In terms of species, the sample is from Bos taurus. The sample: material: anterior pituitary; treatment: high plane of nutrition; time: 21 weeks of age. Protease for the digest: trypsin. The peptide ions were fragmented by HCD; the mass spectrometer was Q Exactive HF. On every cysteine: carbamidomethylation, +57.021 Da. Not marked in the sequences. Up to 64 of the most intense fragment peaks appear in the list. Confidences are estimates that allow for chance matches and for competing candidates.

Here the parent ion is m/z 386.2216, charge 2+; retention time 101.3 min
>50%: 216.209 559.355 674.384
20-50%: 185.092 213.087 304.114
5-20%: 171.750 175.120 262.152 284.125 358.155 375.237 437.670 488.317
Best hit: DPASLLR - 65%
Measured neutral mass: 770.429 Da
Peak assignments: 175.120 = y1 | 488.317 = y4 | 559.355 = y5 | 213.087 = b2 | 284.125 = b3 | 185.092 = a2